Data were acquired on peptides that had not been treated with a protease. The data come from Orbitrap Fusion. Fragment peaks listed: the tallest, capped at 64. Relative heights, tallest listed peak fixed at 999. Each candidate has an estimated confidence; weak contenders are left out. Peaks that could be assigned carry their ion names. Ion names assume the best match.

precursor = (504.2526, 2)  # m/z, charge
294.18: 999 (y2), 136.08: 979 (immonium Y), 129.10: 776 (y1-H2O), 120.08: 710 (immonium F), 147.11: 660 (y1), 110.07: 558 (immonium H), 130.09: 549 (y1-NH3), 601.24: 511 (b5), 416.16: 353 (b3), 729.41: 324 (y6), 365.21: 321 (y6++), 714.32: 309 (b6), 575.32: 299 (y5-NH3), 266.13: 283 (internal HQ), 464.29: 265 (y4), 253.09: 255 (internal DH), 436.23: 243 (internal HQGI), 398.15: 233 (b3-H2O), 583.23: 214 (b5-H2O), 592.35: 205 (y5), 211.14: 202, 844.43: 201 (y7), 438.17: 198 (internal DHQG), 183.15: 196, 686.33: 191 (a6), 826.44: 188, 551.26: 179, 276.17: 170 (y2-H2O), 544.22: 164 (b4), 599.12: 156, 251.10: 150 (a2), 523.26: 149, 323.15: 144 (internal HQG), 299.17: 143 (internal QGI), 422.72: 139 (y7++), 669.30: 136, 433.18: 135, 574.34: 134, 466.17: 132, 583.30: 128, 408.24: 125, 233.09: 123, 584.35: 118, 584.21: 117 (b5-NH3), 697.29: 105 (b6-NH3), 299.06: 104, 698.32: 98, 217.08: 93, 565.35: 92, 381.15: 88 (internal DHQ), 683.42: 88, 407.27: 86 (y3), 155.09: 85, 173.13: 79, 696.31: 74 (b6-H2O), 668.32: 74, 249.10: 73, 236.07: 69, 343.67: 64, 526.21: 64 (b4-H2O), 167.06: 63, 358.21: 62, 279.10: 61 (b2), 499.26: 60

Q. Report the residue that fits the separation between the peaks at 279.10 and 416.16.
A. Between the peaks lies a gap of 137.06, matching histidine (H), for which the residue mass is 137.06.

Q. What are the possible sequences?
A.
1. YDHQGIFK (confidence 99%)

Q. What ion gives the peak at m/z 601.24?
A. m/z 601.24 = b5; the first 5 residues (YDHQG), charge 1+.